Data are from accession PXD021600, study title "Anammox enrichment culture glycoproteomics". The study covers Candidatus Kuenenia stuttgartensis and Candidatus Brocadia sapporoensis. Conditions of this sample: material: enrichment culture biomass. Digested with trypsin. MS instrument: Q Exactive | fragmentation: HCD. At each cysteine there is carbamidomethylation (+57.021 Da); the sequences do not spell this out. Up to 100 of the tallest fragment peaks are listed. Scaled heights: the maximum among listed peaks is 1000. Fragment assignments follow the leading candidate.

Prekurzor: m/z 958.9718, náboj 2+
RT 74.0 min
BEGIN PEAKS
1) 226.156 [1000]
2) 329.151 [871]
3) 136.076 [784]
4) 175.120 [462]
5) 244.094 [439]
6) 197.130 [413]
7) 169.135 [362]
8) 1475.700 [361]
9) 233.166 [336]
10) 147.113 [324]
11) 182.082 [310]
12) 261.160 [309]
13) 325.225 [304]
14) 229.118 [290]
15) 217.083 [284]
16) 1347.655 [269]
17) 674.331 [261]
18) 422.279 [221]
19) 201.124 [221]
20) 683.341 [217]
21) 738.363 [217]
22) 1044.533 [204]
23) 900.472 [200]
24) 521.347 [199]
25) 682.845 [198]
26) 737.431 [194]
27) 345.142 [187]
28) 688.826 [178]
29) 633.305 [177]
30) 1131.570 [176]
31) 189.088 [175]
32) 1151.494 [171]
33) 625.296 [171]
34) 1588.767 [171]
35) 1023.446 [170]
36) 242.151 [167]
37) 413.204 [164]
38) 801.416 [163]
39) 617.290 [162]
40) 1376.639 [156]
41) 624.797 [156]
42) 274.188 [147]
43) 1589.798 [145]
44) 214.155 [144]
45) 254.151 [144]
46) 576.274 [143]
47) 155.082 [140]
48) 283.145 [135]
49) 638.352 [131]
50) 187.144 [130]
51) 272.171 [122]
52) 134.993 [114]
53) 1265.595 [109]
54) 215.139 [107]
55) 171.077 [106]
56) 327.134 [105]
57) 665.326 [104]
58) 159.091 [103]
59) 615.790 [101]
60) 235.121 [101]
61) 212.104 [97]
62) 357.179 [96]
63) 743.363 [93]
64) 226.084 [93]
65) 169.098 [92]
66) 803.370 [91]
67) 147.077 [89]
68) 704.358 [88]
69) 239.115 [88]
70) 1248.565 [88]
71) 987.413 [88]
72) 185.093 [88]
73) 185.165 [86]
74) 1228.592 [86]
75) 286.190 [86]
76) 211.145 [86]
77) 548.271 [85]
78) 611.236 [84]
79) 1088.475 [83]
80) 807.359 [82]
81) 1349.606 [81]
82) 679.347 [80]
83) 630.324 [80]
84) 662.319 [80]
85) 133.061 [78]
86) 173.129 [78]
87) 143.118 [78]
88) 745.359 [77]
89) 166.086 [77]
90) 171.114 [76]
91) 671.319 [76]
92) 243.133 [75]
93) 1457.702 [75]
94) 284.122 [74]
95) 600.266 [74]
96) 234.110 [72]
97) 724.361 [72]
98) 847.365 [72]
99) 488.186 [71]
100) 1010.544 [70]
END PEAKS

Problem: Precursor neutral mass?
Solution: In daltons, 1915.929, from (m/z − 1.00728) × 2.

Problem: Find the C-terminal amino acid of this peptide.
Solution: Y (tyrosine).

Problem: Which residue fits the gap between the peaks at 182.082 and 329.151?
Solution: Peak-to-peak difference 147.069; matches phenylalanine (F), residue mass 147.068.

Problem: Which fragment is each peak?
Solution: {"182.082": "y1", "329.151": "y2", "197.130": "b2", "325.225": "b3", "422.279": "b4", "521.347": "b5", "737.431": "b7", "900.472": "b8", "1044.533": "b10", "1131.570": "b11", "1347.655": "b13", "674.331": "b13++", "1475.700": "b14", "738.363": "b14++", "1588.767": "b15", "665.326": "b13-H2O++", "1457.702": "b14-H2O", "169.135": "a2", "327.134": "internal-TDQ-H2O", "345.142": "internal-TDQ", "357.179": "internal-DQI", "413.204": "internal-PVSE", "638.352": "internal-PKPVSE", "136.076": "imm. Y"}

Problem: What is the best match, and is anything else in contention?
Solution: VPKPVSEYGSSTDQIFY - 99%